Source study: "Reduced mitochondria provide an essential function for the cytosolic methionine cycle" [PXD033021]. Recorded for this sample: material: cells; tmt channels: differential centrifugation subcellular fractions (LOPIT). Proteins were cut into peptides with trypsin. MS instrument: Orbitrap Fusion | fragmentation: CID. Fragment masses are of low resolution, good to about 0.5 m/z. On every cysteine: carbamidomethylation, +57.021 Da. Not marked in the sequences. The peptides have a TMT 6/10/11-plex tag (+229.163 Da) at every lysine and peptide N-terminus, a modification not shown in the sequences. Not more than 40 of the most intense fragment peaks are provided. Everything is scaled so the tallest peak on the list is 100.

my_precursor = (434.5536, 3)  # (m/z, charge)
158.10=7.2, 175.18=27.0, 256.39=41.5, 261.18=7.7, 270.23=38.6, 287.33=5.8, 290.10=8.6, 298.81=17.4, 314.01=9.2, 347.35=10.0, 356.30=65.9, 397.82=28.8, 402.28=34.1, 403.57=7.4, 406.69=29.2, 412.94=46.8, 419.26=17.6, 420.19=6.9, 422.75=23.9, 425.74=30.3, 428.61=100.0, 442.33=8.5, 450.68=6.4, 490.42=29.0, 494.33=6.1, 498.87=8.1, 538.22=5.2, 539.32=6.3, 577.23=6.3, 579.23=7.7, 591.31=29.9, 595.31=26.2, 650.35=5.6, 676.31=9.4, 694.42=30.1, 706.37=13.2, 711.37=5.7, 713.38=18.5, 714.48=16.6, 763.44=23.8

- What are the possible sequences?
  1) GDHGDTALMR: 99%

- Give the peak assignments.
  y1-NH3 = 158.10, y1 = 175.18, b3 2+ = 270.23, b1 = 287.33, b4 2+ = 298.81, b5-H2O 2+ = 347.35, b5 2+ = 356.30, b6-H2O 2+ = 397.82, b2 = 402.28, b6 2+ = 406.69, y3 = 419.26, y3 M+1 = 420.19, prec-H2O 3+ = 428.61, y8 2+ = 450.68, y4 = 490.42, b8 2+ = 498.87, b3 = 539.32, y5 = 591.31, y6 = 706.37, b5 = 711.37, y7 = 763.44

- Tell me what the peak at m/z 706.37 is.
  The peak at m/z 706.37 is assigned to y6, which represents the last 6 residues (DTALMR), charge 1+.

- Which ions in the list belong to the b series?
  b1, b2, b3, b4, b5, b6 and b8.

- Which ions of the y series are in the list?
  y1, y3, y4, y5, y6, y7 and y8.

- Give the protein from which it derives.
  B30.2/SPRY domain-containing protein (PAPYR_9781, A0ABQ8UBA0), residues 532 to 541.